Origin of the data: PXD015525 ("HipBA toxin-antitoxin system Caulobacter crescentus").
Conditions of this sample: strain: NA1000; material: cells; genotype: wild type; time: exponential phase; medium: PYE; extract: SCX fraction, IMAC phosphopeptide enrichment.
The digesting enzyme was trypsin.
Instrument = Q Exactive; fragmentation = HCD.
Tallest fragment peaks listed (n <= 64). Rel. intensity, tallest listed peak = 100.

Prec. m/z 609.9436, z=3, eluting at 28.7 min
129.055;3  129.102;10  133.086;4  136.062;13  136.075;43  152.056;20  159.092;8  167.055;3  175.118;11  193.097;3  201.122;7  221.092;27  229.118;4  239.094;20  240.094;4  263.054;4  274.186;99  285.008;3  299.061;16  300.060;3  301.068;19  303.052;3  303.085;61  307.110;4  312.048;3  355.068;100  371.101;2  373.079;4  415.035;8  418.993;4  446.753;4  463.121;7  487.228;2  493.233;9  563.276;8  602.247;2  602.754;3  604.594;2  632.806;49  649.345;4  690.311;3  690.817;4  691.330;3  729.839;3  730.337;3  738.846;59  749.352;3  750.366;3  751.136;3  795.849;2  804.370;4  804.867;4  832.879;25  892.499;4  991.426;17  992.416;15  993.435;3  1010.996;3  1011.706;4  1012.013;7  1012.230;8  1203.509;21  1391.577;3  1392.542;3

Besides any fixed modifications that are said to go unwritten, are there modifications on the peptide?
No, nothing to report.

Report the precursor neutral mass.
In daltons, 1826.809, from (m/z − 1.00728) × 3.

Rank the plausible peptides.
YGMPDLRDMWSSDVR
Estimated probability: 0.99

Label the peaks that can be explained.
- 136.075: immonium Y
- 159.092: immonium W
- 175.118: y1
- 193.097: a2
- 201.122: int DL-CO
- 221.092: b2
- 229.118: int DL
- 274.186: y2
- 563.276: y5
- 632.806: y10(2+)
- 729.839: y12-H2O(2+)
- 730.337: y12-NH3(2+)
- 738.846: y12(2+)
- 749.352: y6
- 795.849: y13-NH3(2+)
- 804.370: y13(2+)
- 804.867: y13(2+) isotope
- 832.879: y14(2+)

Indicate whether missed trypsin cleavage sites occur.
Yes; the enzyme missed 1, after R7.

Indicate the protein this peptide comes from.
Phenylalanine--tRNA ligase alpha subunit (pheS, B8H307), residues 323 to 337.

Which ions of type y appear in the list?
y1, y2, y5, y6, y10, y12, y13 and y14.

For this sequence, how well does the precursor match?
We calculate m/z 609.9433, so the error is +0.5 ppm.